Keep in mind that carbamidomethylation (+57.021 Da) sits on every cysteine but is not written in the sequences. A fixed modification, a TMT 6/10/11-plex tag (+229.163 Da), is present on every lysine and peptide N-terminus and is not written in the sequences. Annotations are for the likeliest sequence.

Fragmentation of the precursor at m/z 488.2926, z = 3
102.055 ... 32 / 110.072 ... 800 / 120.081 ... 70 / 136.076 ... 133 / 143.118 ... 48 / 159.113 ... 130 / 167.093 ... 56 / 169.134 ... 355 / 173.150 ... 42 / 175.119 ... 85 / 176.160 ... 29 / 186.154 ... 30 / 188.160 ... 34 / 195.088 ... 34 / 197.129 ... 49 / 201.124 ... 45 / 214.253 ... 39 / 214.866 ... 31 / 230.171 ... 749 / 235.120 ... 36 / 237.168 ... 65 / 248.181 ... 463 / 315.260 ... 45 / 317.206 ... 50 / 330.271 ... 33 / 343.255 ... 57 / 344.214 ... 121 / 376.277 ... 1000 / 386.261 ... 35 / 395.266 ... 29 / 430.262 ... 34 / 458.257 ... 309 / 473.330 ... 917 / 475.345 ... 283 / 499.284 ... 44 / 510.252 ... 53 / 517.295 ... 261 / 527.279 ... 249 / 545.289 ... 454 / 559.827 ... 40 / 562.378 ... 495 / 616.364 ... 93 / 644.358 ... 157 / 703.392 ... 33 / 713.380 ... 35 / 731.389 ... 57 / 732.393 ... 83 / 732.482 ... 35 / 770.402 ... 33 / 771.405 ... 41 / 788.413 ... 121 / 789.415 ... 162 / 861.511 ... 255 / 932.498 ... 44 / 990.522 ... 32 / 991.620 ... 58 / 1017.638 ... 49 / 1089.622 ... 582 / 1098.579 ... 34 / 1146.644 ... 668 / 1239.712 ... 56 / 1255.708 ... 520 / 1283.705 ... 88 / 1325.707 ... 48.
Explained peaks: 376.277 y1 +K | 475.345 y2 +V | 562.378 y3 +S | 732.482 y5 +GL | 344.214 b1 +N | 458.257 b2 +N | 545.289 b3 +S | 644.358 b4 +V | 731.389 b5 +S | 788.413 b6 +G | 527.279 b3-18 | 713.380 b5-18 | 770.402 b6-18 | 430.262 a2 | 517.295 a3 | 616.364 a4 | 703.392 a5 | 230.171 tag ion
Best match: NNSVSGLSVK, firm, 99%
Share of listed intensity explained: 41% | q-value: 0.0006 | Organism: Homo sapiens | Observed mass: 1461.856 Da | Order taken from the database: none

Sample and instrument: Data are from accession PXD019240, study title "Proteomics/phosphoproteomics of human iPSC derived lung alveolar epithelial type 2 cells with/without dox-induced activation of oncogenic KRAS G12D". The origin of the sample is Homo sapiens. Experimental condition: strain: iPSC line with NKX2-1 GFP and SFTPC tdTomato reporters; material: iPSC-derived alveolar epithelial type 2 cells; genotype: doxycycline-inducible KRAS G12D in AAVS1; extract: whole proteome; tmt mix: doxycycline vs vehicle. Cleavage enzyme: trypsin. The mass spectrometer was Q Exactive HF-X. Charge deconvolution was applied to those fragments whose charge was readable.